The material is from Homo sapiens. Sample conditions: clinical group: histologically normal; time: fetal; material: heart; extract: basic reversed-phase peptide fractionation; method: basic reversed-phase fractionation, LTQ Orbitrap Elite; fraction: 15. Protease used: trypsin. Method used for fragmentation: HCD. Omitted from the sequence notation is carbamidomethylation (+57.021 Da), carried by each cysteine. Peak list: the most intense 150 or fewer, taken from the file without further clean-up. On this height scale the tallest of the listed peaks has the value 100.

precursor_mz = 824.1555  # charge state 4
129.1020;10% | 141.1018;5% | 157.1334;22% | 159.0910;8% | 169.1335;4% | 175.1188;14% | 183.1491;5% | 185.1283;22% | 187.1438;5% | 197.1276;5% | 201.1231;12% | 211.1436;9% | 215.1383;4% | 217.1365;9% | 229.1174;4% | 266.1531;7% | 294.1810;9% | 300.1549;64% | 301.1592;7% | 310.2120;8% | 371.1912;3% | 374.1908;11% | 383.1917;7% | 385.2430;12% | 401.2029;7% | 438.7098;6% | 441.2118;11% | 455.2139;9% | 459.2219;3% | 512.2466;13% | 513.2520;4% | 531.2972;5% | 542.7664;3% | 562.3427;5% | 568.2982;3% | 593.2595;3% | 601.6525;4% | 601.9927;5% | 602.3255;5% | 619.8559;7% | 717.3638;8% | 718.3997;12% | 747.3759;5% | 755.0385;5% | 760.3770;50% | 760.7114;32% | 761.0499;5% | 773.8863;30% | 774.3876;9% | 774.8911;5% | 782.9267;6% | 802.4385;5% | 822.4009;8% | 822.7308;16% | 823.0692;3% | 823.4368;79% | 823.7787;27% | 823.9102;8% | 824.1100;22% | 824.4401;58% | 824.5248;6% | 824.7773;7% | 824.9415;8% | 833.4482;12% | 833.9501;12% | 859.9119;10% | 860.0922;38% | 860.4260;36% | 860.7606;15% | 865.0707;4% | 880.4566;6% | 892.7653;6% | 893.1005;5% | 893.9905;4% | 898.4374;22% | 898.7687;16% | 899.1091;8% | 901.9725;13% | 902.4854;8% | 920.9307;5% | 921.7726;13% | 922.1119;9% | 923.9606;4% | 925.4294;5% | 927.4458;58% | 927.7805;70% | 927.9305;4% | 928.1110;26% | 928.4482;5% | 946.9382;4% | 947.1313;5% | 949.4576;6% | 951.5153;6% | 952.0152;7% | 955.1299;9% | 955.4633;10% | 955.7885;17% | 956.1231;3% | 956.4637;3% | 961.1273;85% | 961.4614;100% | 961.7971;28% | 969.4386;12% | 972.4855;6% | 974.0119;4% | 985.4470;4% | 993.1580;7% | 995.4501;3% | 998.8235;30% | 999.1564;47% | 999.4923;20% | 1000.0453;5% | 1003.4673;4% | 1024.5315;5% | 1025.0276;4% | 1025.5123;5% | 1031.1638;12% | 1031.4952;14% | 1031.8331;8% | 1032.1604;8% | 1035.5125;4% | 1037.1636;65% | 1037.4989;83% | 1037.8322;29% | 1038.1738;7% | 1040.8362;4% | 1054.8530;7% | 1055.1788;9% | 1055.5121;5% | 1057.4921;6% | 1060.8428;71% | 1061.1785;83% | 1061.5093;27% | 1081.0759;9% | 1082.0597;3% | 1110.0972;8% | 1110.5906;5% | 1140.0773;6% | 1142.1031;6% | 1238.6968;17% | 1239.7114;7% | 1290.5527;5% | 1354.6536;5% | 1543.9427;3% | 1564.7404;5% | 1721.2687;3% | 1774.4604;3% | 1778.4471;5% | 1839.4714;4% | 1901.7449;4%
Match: IADLTSDLADERFKGDVACQVLESERAER, 99%
PTMs: only the fixed ones
Cleavages seen: 17 of 28
Order not shown by the fragments: A9-D10, R12-K14, G15-D16, A18-L22, S24-E25, R26-E28
What each peak is: a2 (157.1334), y1 (175.1188), b2 (185.1283), int(LT-CO) (187.1438), int(LT-H2O) (197.1276), int(DL-CO) (201.1231), int(LT) (215.1383), int(DL) (229.1174), y4^2 (266.1531), b3 (300.1549), b3 13C (301.1592), y6^2 (374.1908), int(ADLT) (401.2029), y7^2 (438.7098), y4 (531.2972), y18^3 (717.3638), y6 (747.3759), y19^3 (760.3770), y19^3 13C (760.7114), y19^3 13C2 (761.0499), y13^2 (773.8863), y13^2 13C (774.3876), y13^2 13C2 (774.8911), y21^3 (822.4009), y21^3 13C (822.7308), y21^3 13C2 (823.0692), y15^2 (859.9119), y22^3 (860.0922), y22^3 13C (860.4260), y22^3 13C2 (860.7606), y23^3 (898.4374), y23^3 13C (898.7687), y23^3 13C2 (899.1091), b25^3 (921.7726), b25^3 13C (922.1119), b17^2 (923.9606), y24^3 (927.4458), y24^3 13C (927.7805), y24^3 13C2 (928.1110), y24^3 13C3 (928.4482), y25^3 (961.1273), y25^3 13C (961.4614), y25^3 13C2 (961.7971), y26^3 (998.8235), y26^3 13C (999.1564), y26^3 13C2 (999.4923), y27^3 (1037.1636), y27^3 13C (1037.4989), y27^3 13C2 (1037.8322), y27^3 13C3 (1038.1738), y28^3 (1060.8428), y28^3 13C (1061.1785), y28^3 13C2 (1061.5093)